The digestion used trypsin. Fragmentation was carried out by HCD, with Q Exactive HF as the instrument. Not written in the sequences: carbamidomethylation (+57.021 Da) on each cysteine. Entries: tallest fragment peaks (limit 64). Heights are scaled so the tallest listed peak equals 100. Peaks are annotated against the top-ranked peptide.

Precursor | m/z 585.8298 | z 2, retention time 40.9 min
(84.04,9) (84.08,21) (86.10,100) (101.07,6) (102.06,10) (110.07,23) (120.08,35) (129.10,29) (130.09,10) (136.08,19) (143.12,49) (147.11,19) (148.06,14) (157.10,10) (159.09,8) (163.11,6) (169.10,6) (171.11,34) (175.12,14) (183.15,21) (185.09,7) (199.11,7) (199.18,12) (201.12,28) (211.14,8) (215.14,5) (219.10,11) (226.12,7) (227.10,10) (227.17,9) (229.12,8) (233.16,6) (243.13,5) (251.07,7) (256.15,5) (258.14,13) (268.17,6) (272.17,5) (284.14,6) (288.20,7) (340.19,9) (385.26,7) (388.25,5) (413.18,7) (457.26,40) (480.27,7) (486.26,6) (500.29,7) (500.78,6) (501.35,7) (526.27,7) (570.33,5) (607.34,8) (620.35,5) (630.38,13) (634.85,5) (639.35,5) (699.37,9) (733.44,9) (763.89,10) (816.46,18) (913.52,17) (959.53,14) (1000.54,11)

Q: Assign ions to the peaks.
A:
147.11  y1 +K
388.25  y3 +LQ
630.38  y5 +EL
816.46  y6 +W
913.52  y7 +P
457.26  y7^2
1000.54  y8 +S
500.78  y8^2
171.11  b2 +GI
258.14  b3 +S
129.10  y1-18
130.09  y1-17
143.12  a2
157.10  internal SP-28
185.09  internal SP
199.18  internal LL-28
201.12  internal IS
215.14  internal EL-28
227.17  internal LL
243.13  internal EL
256.15  internal PW-28
284.14  internal PW
413.18  internal PWE
526.27  internal PWEL
639.35  internal PWELL
84.04  imm(E-18)
84.08  imm(K-17)
86.10  imm(L/I)
101.07  imm(Q)
102.06  imm(E)
159.09  imm(W)

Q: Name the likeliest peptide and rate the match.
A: GISPWELLQK
Confidence: almost certain, 99%